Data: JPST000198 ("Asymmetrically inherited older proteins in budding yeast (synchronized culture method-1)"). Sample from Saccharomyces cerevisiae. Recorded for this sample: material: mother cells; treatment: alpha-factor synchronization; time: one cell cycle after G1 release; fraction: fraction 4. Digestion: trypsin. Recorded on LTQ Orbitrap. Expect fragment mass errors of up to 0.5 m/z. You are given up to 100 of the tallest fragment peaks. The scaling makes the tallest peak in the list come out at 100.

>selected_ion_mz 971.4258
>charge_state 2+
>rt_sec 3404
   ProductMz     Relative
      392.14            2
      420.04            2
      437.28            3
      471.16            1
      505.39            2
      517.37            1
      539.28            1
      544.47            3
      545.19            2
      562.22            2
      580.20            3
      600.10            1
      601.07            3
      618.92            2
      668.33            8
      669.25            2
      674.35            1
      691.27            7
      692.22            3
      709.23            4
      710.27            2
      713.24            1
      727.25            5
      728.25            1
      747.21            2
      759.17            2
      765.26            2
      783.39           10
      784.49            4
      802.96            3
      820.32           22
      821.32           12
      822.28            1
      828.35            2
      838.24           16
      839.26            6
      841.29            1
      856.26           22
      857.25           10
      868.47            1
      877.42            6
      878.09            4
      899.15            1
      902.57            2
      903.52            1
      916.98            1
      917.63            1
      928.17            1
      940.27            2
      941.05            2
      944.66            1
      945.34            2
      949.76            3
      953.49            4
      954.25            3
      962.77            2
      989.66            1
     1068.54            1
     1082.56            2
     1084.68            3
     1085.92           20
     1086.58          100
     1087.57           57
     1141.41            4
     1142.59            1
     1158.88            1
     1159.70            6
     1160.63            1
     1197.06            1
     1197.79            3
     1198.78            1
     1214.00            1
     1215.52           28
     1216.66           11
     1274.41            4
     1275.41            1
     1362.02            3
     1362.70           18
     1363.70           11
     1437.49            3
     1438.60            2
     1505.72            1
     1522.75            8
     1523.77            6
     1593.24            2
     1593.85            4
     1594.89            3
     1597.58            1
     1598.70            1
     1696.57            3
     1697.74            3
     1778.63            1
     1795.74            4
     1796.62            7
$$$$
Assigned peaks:
- y9+, 1086.58
- y9+ isotope, 1087.57
- y10+, 1215.52
- b7+, 856.26
- y11+, 1362.70
- b7-H2O+, 838.24
- y10+ isotope, 1216.66
- y11+ isotope, 1363.70
- b7+ isotope, 857.25
- y12+, 1522.75
- y12+ isotope, 1523.77
- y14++, 877.42
- b6+, 727.25
- b8+, 953.49
- y13+, 1593.85
- b6-H2O+, 709.23
- y13+ isotope, 1594.89
- b5+, 580.20
- a7+, 828.35
- y7+, 902.57
- b4+, 420.04
- b6-H2O+ isotope, 710.27
- y5+, 674.35
- b6+ isotope, 728.25
- y7+ isotope, 903.52
Peptide: STC(cam)AC(cam)FEPSLDYC(cam)VVK(+6) (99%)
Calculated monoisotopic mass: 1940.8414 Da | Mass error: -2.2 ppm | Share of listed intensity explained: 60% | Bonds covered: 9 of 15 | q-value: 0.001 | Species: Saccharomyces cerevisiae